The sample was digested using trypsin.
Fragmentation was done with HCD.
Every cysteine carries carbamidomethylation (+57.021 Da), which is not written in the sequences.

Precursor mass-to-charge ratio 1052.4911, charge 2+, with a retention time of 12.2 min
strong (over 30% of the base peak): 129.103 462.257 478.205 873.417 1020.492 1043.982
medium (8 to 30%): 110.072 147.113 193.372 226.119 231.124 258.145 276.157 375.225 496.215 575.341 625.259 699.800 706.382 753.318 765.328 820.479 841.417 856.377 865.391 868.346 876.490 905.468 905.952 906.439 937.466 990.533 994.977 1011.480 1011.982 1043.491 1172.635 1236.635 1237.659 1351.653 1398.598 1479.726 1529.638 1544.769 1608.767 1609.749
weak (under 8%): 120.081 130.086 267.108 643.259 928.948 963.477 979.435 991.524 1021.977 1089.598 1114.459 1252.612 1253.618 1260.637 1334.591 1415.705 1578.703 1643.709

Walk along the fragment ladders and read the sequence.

With m/z 1052.4911 and charge 2+, the precursor has a neutral mass of 2102.968 Da.

y series read C-terminus first; origin at water plus a proton (19.018):
y1 147.113: +128.095 = K
y2 276.157: +129.044 = E
y3 375.225: +99.068 = V
y4 462.257: +87.032 = S
y5 575.341: +113.084 = L/I
y6 706.382: +131.041 = M
y8 876.490: +170.108 = perhaps A + V, or G + L/I (order unknown)
y9 990.533: +114.043 = N
y10 1089.598: +99.065 = V
y11 1236.635: +147.037 = M(+15.99)
y12 1351.653: +115.018 = D
y13 1479.726: +128.073 = Q
y14 1608.767: +129.041 = E
From the last y ion up to MH+: 495.21 = residues not identified by this step

Starting from a proton (1.007), the b series reads from the N-terminus:
b ion 496.215: +495.208 = residues not identified by this step
b ion 625.259: +129.044 = E
b ion 753.318: +128.059 = Q
b ion 868.346: +115.028 = D
b ion 1114.459: +246.113 = perhaps M(+15.99) + V (order unknown)
b ion 1398.598: +284.139 = perhaps F + H (order unknown)
b ion 1529.638: +131.040 = M

Putting the steps together: (495.208 Da)EQDM(+15.99)VN(170.108 Da)MLSVEK. This is not a full sequence. Each L may be isoleucine.

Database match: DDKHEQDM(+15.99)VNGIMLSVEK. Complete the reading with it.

DDKH accounts for the 495.208 gap (calc. 495.208).
GI accounts for the 170.108 gap (calc. 170.106).
Its calculated mass is 2102.961 Da, and the precursor gives 2102.968.

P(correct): 0.99
Assigned peaks: 110.072 (Imm-H); 129.103 (y1-H2O); 130.086 (y1-NH3); 147.113 (y1); 258.145 (y2-H2O); 267.108 (int HE); 276.157 (y2); 375.225 (y3); 462.257 (y4); 478.205 (b4-H2O); 496.215 (b4); 575.341 (y5); 625.259 (b5); 643.259 (b11²⁺); 699.800 (b12²⁺); 706.382 (y6); 753.318 (b6); 765.328 (b13²⁺); 841.417 (y15-CH4SO²⁺); 856.377 (b15-H2O²⁺); 865.391 (b15²⁺); 868.346 (b7); 873.417 (y15²⁺); 876.490 (y8); 905.468 (y16-CH4SO²⁺); 928.948 (y16-NH3²⁺); 937.466 (y16²⁺); 979.435 (b17²⁺); 990.533 (y9); 994.977 (y17²⁺); 1020.492 (prec-CH4SO²⁺); 1043.491 (prec-H2O²⁺); 1043.982 (prec-NH3²⁺); 1089.598 (y10); 1114.459 (b9); 1172.635 (y11-CH4SO); 1236.635 (y11); 1351.653 (y12); 1398.598 (b12); 1479.726 (y13); 1529.638 (b13); 1544.769 (y14-CH4SO); 1608.767 (y14)